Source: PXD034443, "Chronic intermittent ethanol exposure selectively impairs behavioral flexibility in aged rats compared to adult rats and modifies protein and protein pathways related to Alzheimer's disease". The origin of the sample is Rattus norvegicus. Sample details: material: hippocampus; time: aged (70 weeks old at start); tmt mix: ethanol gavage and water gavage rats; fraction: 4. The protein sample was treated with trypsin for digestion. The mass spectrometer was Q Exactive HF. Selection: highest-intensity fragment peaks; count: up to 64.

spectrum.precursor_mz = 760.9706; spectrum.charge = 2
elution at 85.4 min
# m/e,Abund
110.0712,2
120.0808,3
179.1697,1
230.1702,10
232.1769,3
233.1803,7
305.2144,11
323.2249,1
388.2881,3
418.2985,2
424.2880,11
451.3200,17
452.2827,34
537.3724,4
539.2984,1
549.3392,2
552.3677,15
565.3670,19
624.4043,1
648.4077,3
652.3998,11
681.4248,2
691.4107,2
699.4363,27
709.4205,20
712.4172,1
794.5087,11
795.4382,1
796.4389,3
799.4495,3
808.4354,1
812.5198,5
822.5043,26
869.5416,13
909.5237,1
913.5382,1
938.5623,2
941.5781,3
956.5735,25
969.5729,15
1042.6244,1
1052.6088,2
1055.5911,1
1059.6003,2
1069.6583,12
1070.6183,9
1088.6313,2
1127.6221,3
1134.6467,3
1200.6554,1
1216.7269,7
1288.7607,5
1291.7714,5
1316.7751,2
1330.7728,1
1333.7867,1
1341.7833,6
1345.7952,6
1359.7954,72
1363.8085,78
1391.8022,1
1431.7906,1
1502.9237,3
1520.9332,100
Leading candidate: [TMTpro]-FISGIFTK[TMTpro]
ID confidence: 99%
Elemental formula: C61[13C]14H119N11[15N]4O17
Calculated monoisotopic mass: 1519.9259 Da
Bond coverage: 7 of 7
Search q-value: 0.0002
Organism: Rattus norvegicus
Residues whose order the peaks leave open: none
Peaks accounted for: y1 at 451.3200 | y2 at 552.3677 | y3 at 699.4363 | y4 at 812.5198 | y5 at 869.5416 | y6 at 956.5735 | y7 at 1069.6583 | b1 at 452.2827 | b2 at 565.3670 | b3 at 652.3998 | b4 at 709.4205 | b5 at 822.5043 | b6 at 969.5729 | b7 at 1070.6183 | y3-H2O at 681.4248 | y4-H2O at 794.5087 | y6-H2O at 938.5623 | b4-H2O at 691.4107 | b7-H2O at 1052.6088 | a1 at 424.2880 | a2 at 537.3724 | a3 at 624.4043 | a6 at 941.5781 | a7 at 1042.6244 | parent at 1520.9332 | imm. F at 120.0808 | intact tag at 305.2144